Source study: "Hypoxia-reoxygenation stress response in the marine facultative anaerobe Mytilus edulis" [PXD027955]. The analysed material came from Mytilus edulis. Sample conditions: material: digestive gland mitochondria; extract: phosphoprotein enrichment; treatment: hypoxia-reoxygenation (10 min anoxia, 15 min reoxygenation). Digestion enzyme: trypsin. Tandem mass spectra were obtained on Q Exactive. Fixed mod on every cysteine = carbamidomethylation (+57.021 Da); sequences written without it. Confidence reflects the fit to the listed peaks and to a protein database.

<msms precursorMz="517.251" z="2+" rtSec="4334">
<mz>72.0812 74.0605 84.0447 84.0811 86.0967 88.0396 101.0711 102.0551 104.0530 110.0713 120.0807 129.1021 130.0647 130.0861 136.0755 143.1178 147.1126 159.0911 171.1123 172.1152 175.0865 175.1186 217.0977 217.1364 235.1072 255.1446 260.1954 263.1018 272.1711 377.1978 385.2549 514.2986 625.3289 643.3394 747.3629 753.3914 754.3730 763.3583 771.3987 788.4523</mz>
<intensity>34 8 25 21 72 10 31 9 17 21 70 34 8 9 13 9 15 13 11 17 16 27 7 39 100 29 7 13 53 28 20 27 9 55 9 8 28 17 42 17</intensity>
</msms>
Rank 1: DFQEEIPR (confidence 0.99)
Calculated monoisotopic mass: 1032.4876 Da
Matched intensity: 66%
Backbone bonds with an ion: 6 of 7
Species: Mytilus edulis
Measured neutral mass: 1032.487 Da
Residues the ladder does not order: D1-F2
Identified fragments:
y1: 175.1186
y2: 272.1711
y3: 385.2549
y4: 514.2986
y5: 643.3394
y6: 771.3987
b2: 263.1018
y2-NH3: 255.1446
y5-H2O: 625.3289
y6-H2O: 753.3914
y6-NH3: 754.3730
y6-H2O++: 377.1978
a1: 88.0396
a2: 235.1072
Imm-E-H2O: 84.0447
Imm-L/I: 86.0967
Imm-Q: 101.0711
Imm-E: 102.0551
Imm-F: 120.0807